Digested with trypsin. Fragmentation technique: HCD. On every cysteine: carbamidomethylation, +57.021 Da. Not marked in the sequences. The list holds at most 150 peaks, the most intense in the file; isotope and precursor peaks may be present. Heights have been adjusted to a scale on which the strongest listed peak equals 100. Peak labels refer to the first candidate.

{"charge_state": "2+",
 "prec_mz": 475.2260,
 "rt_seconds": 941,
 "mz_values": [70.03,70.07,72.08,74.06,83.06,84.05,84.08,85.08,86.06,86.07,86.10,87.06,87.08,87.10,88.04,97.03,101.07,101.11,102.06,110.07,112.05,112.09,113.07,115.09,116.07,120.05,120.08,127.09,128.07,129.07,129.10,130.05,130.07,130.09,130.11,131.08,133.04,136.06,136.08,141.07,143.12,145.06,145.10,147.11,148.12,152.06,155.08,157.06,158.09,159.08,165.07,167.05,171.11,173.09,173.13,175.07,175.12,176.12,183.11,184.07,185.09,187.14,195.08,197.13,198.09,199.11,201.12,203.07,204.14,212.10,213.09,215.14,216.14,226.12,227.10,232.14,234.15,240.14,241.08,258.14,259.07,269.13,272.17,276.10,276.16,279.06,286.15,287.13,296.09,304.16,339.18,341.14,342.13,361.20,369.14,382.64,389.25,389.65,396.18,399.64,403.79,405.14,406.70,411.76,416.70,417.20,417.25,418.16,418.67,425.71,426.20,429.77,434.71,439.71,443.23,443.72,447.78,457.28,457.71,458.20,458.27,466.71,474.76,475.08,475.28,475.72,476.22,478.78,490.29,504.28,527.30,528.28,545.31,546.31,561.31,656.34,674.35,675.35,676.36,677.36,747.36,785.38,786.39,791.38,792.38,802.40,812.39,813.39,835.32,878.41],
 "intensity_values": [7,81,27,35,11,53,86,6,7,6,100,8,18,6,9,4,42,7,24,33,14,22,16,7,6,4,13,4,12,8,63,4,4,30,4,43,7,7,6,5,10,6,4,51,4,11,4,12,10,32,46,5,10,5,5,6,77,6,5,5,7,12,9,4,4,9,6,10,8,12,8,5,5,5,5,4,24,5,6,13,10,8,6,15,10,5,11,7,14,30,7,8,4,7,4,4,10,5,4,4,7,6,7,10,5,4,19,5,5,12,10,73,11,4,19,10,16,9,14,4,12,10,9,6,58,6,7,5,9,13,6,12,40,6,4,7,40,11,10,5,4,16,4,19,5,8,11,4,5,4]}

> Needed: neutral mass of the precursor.
948.437 Da, obtained as 2 × (m/z − 1.00728).

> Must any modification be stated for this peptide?
Yes; oxidation on M1.

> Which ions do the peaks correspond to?
- 84.05: immonium E-H2O
- 86.10: immonium L/I
- 87.10: immonium L/I iso1
- 101.07: immonium Q
- 102.06: immonium E
- 112.09: immonium R-NH3
- 120.05: a1
- 158.09: y1-NH3
- 175.12: y1
- 176.12: y1 iso1
- 212.10: b2-CH4SO
- 259.07: b2-NH3
- 276.10: b2
- 286.15: y2-H2O
- 287.13: y2-NH3
- 304.16: y2
- 341.14: b3-CH4SO
- 405.14: b3
- 417.25: y3
- 443.23: prec-CH4SO++
- 466.71: prec-NH3++
- 527.30: y4-H2O
- 528.28: y4-NH3
- 545.31: y4
- 546.31: y4 iso1
- 656.34: y5-H2O
- 674.35: y5
- 675.35: y5 iso1
- 676.36: y5 iso2
- 677.36: y5 iso3
- 785.38: y6-NH3
- 786.39: y6-NH3 iso1
- 802.40: y6

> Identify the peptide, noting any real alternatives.
M(ox)QEQLER [99%]

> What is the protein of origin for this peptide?
Mitotic spindle assembly checkpoint protein MAD1 (MAD1L1, Q9Y6D9), residues 124 to 130.

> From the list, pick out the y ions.
y1, y2, y3, y4, y5 and y6.

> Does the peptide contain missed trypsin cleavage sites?
None.

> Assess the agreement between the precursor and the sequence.
Against the calculated m/z of 475.2240, the error is +4.2 ppm.